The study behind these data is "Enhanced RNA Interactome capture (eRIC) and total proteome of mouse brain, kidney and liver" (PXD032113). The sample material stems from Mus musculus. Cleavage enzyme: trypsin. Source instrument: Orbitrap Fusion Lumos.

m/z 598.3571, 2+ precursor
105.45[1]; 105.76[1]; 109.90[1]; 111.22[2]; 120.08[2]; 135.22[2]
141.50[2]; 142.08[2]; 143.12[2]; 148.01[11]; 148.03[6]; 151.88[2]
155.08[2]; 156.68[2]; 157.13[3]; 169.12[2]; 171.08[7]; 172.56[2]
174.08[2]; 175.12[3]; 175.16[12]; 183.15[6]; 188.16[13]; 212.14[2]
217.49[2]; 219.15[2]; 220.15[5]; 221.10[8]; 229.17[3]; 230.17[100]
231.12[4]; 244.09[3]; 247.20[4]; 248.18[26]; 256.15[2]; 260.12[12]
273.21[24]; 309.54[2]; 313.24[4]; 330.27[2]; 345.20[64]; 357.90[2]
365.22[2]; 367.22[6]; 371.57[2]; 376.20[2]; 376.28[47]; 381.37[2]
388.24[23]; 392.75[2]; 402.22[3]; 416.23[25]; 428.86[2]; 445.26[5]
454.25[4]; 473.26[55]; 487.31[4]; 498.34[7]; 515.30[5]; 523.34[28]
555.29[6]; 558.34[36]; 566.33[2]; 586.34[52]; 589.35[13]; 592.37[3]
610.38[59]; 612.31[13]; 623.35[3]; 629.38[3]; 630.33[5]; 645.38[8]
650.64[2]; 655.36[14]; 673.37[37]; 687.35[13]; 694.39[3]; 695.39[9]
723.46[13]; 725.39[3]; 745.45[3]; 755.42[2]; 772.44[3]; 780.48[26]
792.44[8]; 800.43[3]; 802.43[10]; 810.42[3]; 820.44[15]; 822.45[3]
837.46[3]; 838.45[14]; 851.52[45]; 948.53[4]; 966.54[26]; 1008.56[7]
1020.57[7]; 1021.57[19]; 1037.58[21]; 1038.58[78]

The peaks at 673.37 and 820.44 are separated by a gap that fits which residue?
The peaks are 147.07 apart, matching phenylalanine (F) with residue mass 147.07.

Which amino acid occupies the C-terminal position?
That is lysine (K).

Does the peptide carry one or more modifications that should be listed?
Yes. To be listed: a TMT 6/10/11-plex tag on the N-terminus and a TMT 6/10/11-plex tag on K7.

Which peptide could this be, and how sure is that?
(tmt)-DAGLSFK(tmt), very strong

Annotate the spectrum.
376.28: y1
523.34: y2
610.38: y3
723.46: y4
780.48: y5
851.52: y6
345.20: b1
416.23: b2
473.26: b3
586.34: b4
673.37: b5
820.44: b6
592.37: y3-H2O
655.36: b5-H2O
802.43: b6-H2O
388.24: a2
445.26: a3
558.34: a4
645.38: a5
792.44: a6
589.35: parent-H2O^2
120.08: F immonium
230.17: whole tag

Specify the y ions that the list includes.
y1, y2, y3, y4, y5 and y6.

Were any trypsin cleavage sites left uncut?
Zero missed sites.

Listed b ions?
b1, b2, b3, b4, b5 and b6.